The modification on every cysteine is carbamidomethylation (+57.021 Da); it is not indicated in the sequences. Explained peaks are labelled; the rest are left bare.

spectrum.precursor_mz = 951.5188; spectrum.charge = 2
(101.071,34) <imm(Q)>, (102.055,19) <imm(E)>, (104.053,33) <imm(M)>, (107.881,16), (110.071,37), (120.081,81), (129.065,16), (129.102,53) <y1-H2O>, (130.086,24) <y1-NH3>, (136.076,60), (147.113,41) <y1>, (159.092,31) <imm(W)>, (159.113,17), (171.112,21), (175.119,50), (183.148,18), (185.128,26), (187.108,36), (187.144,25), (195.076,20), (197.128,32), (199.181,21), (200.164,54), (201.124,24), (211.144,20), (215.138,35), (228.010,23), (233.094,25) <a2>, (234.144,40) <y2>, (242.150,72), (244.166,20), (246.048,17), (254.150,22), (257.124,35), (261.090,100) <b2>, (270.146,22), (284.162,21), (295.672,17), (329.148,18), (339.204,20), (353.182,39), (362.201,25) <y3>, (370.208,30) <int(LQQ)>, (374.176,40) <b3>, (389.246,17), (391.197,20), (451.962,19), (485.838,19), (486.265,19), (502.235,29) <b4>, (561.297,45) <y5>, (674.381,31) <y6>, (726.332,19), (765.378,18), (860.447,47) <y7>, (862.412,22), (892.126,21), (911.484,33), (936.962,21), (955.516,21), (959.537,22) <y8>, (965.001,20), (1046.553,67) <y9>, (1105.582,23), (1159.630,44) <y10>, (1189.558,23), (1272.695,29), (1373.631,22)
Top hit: MELQQLISVWIQAQSK - 0.90
PTMs: none
Intensity explained: 38%
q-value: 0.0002
Protein match: Alpha-catulin (CTNNAL1, Q9UBT7)
Neutral mass: 1901.023 Da

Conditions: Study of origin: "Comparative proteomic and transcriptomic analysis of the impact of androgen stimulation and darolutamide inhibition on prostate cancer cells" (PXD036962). Organism of origin: Homo sapiens. The sample: strain: VCaP; material: prostate cancer cell line. Digestion: trypsin. The fragmentation method was HCD, and the measurements were made on Q Exactive Plus.